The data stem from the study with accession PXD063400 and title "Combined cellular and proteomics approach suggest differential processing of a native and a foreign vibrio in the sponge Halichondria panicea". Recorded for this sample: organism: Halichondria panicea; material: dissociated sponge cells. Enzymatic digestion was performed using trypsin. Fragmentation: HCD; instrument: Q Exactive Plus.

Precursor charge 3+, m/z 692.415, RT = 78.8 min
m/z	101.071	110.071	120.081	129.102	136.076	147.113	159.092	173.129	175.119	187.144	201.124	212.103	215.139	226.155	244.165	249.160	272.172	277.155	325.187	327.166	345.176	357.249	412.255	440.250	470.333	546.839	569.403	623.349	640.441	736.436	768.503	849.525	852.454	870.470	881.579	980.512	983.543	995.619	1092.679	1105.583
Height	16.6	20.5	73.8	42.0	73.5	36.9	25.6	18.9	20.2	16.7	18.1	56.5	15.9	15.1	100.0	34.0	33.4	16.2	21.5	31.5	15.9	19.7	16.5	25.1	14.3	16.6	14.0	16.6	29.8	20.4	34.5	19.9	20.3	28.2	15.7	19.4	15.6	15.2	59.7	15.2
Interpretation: SGVTIAQGGVLPNIQAVLLPK (confidence 99%)
Cleavages seen: 12 of 20 | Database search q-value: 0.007 | Observed mass: 2074.223 Da | Stretches of unproven order: S1-T4, I5-V10
Ions assigned:
147.113	y1
244.165	y2
357.249	y3
470.333	y4
569.403	y5
640.441	y6
768.503	y7
881.579	y8
995.619	y9
1092.679	y10
546.839	y10++
345.176	b4
870.470	b10
983.543	b11
129.102	y1-H2O
226.155	y2-H2O
327.166	b4-H2O
440.250	b5-H2O
852.454	b10-H2O
173.129	internal VT-CO
187.144	internal TI-CO
201.124	internal VT
212.103	internal PN
215.139	internal TI
325.187	internal LPN
412.255	internal IQAV
623.349	internal PNIQAV
101.071	imm Q